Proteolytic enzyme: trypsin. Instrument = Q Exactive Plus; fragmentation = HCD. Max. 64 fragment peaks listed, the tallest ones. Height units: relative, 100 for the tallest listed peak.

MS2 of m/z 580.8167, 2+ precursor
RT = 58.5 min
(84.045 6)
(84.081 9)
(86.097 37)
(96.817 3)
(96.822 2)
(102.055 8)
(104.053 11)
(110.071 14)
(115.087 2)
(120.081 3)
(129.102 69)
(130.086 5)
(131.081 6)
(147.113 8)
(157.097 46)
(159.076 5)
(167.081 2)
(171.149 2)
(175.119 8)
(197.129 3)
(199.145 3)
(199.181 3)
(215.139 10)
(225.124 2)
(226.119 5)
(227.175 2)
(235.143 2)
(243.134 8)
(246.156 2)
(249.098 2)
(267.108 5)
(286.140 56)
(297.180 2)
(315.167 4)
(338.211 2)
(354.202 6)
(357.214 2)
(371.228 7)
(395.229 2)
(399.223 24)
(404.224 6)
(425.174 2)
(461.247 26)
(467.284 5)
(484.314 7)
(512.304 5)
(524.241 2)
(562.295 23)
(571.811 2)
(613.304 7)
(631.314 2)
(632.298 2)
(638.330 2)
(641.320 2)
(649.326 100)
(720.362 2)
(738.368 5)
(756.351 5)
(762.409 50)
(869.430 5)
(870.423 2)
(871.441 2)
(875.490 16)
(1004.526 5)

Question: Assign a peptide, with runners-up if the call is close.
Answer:
1) GVELLSTGGTAR 99%

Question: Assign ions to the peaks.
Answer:
imm E-H2O: 84.045
imm L/I: 86.097
imm E: 102.055
a_2: 129.102
int. TG-CO: 131.081
b_2: 157.097
int. TG: 159.076
y_1: 175.119
int. LL-CO: 199.181
int. EL-CO: 215.139
int. EL-H2O: 225.124
int. LL: 227.175
int. EL: 243.134
y_2: 246.156
b_3: 286.140
a_4: 371.228
b_4: 399.223
y_4: 404.224
y_5: 461.247
a_5: 484.314
b_5: 512.304
y_6: 562.295
prec-H2O(2+): 571.811
y_7-H2O: 631.314
y_7-NH3: 632.298
y_7: 649.326
y_8: 762.409
y_9: 875.490